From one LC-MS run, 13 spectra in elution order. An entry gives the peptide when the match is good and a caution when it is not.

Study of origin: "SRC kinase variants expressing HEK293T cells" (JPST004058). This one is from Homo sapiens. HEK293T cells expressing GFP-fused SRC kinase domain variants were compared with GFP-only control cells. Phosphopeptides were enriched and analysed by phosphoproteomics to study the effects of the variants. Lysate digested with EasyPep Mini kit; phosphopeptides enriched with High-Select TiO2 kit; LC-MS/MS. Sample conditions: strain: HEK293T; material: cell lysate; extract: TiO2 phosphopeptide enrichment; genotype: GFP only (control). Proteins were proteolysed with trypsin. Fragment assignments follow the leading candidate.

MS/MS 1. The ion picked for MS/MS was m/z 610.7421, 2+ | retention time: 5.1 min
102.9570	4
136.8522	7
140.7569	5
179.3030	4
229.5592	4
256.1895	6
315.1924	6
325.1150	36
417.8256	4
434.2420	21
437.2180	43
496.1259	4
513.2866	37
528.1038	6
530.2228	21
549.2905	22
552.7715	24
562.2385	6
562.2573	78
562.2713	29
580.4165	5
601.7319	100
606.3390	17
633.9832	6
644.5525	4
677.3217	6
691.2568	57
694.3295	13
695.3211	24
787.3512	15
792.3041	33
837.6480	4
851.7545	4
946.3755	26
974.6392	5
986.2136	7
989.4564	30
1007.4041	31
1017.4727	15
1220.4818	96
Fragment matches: nothing assigned
Peptide call: none found

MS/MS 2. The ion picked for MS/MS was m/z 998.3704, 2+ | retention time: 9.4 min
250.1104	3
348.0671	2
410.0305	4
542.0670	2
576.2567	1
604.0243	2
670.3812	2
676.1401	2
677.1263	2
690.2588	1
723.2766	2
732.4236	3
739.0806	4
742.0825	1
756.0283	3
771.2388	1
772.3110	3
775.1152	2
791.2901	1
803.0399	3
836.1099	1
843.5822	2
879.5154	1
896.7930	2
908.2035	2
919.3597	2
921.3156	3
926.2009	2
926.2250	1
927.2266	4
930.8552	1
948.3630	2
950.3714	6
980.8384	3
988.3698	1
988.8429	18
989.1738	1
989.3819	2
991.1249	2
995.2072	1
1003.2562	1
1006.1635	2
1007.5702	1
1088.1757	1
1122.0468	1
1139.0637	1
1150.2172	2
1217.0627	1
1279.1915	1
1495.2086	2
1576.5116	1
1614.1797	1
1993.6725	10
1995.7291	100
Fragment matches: nothing assigned
Peptide call: not identified

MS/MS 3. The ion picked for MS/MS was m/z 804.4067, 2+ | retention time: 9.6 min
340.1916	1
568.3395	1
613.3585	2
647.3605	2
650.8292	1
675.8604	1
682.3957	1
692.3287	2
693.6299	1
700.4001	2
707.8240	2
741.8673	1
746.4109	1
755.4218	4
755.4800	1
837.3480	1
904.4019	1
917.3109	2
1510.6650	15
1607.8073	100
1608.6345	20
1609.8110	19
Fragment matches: [(692.33, "b6"), (904.40, "b8"), (1607.81, "precursor")]
Peptide call: NTEFTVPDLKMGQK [55%] / another sequence or form [45%]

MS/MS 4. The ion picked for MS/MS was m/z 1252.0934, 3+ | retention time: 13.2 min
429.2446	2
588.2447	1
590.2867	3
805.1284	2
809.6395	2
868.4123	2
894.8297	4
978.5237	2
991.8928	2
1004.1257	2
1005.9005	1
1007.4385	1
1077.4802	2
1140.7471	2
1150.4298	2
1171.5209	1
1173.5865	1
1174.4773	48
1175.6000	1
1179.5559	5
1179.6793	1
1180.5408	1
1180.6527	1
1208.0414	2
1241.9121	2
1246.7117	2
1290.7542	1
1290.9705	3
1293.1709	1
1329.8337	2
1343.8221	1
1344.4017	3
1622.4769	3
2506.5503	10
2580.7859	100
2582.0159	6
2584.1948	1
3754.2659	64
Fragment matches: nothing assigned
Peptide call: no confident match

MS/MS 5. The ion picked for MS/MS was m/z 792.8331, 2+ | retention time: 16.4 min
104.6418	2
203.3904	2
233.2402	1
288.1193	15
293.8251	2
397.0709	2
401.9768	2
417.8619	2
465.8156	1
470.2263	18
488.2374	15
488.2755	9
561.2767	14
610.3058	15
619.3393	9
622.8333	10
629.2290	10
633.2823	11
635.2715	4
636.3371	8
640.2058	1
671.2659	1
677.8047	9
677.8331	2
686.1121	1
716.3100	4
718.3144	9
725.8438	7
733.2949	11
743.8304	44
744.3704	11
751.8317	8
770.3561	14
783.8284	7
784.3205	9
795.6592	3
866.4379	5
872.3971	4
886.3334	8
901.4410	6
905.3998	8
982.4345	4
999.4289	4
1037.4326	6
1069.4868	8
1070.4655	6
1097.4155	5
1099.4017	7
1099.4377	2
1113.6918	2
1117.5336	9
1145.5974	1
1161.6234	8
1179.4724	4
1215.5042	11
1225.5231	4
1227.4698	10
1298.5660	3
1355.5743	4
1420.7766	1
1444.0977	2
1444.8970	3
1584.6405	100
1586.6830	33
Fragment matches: nothing assigned
Peptide call: unidentified

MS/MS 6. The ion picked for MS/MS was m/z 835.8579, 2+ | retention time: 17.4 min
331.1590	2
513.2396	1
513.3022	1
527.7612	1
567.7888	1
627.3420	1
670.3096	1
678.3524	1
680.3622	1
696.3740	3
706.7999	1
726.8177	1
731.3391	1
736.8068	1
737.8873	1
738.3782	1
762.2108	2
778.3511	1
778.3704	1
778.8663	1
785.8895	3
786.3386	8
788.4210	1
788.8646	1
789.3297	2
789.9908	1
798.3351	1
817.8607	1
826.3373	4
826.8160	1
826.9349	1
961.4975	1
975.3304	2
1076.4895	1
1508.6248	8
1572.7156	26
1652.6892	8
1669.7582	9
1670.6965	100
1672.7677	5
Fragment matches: nothing assigned
Peptide call: no confident match

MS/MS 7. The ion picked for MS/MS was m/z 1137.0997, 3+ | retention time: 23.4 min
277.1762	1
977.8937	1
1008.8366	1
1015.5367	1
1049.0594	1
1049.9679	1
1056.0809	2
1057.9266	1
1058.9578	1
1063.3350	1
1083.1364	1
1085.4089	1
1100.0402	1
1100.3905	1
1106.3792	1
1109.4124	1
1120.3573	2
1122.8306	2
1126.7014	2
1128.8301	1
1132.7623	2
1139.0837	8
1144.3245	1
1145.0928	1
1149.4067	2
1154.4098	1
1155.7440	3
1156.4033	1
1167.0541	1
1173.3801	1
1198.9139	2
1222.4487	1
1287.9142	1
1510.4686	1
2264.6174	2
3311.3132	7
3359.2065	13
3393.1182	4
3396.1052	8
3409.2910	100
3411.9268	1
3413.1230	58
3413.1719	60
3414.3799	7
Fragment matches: nothing assigned
Peptide call: none found

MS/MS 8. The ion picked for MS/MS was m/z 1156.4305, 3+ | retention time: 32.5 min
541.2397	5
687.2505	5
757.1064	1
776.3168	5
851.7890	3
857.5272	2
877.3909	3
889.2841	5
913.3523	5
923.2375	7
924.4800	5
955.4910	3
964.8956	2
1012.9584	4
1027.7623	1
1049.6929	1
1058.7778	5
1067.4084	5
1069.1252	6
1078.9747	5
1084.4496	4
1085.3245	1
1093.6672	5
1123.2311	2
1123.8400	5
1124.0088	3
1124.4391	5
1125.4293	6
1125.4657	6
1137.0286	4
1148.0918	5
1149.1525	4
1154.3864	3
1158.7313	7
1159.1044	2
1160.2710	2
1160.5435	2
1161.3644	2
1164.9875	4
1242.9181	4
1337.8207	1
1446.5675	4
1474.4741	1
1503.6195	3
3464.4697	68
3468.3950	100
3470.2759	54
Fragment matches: nothing assigned
Peptide call: unknown

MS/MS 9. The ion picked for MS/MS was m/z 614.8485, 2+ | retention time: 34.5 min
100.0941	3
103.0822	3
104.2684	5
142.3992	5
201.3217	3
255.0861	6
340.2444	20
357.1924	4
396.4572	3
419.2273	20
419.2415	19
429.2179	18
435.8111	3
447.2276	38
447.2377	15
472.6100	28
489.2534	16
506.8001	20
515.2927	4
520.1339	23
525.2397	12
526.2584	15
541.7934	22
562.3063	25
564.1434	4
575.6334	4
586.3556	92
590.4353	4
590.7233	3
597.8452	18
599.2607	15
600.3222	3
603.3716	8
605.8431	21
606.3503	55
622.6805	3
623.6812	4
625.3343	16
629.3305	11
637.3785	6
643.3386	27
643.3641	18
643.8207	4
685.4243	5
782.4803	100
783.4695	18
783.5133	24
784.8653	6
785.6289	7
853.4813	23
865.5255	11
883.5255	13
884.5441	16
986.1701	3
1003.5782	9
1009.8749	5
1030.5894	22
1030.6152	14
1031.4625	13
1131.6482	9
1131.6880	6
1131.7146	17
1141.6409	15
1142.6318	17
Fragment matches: nothing assigned
Peptide call: no reliable match

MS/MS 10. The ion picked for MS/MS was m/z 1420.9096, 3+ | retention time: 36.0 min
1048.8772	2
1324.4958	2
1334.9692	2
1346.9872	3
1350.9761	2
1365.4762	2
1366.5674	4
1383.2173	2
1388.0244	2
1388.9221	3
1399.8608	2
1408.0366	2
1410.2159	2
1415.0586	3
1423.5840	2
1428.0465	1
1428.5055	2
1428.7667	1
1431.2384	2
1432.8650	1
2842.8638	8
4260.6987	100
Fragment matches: nothing assigned
Peptide call: no confident match

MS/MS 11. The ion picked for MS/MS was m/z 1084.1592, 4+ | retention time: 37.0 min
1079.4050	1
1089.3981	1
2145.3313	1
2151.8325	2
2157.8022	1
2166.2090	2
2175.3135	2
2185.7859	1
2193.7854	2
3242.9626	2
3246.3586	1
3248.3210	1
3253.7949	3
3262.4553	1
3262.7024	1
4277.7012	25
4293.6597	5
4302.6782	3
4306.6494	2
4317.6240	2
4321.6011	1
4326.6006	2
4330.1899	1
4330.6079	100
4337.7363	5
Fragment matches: nothing assigned
Peptide call: no reliable match

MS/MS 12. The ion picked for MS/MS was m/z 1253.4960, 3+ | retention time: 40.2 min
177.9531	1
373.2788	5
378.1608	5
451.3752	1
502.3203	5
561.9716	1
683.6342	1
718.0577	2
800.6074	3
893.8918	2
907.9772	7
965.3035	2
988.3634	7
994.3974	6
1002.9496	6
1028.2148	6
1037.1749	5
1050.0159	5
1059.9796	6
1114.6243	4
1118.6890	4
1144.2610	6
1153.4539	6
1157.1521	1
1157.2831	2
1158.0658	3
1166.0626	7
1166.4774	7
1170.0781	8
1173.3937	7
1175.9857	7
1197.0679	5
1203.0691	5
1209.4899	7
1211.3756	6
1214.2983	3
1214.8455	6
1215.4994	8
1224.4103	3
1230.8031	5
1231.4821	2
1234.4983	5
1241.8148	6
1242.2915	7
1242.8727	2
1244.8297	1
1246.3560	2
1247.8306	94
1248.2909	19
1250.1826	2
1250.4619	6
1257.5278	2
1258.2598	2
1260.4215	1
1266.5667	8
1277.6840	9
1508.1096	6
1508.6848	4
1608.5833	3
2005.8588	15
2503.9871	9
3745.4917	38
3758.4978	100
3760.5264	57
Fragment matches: nothing assigned
Peptide call: not identified

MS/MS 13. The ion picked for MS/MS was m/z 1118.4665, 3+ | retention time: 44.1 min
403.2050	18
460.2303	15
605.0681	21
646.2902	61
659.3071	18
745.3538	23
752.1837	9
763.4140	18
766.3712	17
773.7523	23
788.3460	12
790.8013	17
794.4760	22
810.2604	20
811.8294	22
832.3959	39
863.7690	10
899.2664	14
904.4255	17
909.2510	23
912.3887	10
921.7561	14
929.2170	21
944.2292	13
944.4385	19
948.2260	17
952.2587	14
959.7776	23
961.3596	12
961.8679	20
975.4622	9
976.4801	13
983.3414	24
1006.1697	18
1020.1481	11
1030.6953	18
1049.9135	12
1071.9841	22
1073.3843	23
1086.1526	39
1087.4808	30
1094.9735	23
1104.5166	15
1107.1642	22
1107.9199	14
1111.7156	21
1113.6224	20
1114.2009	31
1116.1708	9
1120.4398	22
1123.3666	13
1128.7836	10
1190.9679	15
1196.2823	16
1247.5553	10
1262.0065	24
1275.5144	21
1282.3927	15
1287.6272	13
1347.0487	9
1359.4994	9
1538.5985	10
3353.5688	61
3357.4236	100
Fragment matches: [(403.21, "y5"), (460.23, "y6"), (646.29, "y8"), (745.35, "y9"), (832.40, "y10"), (1107.92, "y22++"), (794.48, "b7"), (912.39, "b16-H3PO4++")]
Peptide call: KVPVQEIDDDFFPS(+79.97)S(+79.97)GEEAEAASVGEGGGGGR [90%]
Calculated mass: 3352.3810 Da
Bonds covered: 7 of 31
Protein: DNA excision repair protein ERCC-6 (ERCC6, Q03468)
Taxon: Homo sapiens